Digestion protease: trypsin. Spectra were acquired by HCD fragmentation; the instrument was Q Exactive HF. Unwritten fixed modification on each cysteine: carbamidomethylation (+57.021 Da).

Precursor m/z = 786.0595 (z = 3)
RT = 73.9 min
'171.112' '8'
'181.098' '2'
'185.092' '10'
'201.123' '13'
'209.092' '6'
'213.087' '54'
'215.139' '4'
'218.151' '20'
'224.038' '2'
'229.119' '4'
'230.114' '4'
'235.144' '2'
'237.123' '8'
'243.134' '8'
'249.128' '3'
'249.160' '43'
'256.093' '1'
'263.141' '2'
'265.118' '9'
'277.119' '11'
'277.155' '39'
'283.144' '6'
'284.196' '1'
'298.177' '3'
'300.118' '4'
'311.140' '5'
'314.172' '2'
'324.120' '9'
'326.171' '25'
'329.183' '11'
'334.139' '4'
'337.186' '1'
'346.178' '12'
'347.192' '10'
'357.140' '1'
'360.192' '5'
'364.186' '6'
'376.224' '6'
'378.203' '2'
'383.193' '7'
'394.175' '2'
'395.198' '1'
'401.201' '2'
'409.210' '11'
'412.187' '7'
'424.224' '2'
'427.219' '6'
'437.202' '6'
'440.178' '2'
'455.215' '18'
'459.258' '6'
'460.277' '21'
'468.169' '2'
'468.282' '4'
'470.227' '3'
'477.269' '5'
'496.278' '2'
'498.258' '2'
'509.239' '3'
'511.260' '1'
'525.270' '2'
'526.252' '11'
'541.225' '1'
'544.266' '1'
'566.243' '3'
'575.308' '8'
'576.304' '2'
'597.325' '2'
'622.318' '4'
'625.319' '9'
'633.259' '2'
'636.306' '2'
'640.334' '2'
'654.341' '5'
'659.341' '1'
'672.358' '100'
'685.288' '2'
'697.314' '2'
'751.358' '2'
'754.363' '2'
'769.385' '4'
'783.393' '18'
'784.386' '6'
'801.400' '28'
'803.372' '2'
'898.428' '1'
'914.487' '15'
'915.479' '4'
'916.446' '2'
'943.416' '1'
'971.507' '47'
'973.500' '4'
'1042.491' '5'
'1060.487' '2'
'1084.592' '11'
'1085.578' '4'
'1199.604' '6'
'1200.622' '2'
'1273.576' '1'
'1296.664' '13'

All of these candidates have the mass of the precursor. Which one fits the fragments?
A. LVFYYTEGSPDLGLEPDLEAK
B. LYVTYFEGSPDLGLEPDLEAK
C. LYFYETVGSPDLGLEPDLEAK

Which one? B, LYVTYFEGSPDLGLEPDLEAK.

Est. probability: 99%
Peaks accounted for:
218.151	y2
347.192	y3
460.277	y4
575.308	y5
672.358	y6
801.400	y7
401.201	y7++
914.487	y8
971.507	y9
1084.592	y10
1199.604	y11
1296.664	y12
277.155	b2
376.224	b3
477.269	b4
640.334	b5
916.446	b7
1060.487	b9
201.123	y2-NH3
329.183	y3-H2O
654.341	y6-H2O
783.393	y7-H2O
459.258	b4-H2O
622.318	b5-H2O
769.385	b6-H2O
898.428	b7-H2O
1042.491	b9-H2O
249.160	a2
171.112	int(LG)
185.092	int(SP)
213.087	int(PD)
215.139	int(LE-CO)
229.119	int(DL)
235.144	int(YV-CO)
237.123	int(TY-CO)
243.134	int(LE)
263.141	int(YV)
265.118	int(TY)
277.119	int(FE)
283.144	int(YF-CO)
284.196	int(LGL)
300.118	int(SPD)
311.140	int(YF)
314.172	int(LEA)
326.171	int(PDL)
334.139	int(FEG)
346.178	int(YVT-H2O)
357.140	int(GSPD)
364.186	int(YVT)
383.193	int(PDLG)
394.175	int(TYF-H2O)
412.187	int(TYF)
455.215	int(LEPD)
496.278	int(PDLGL)
526.252	int(PDLEA)
625.319	int(PDLGLE)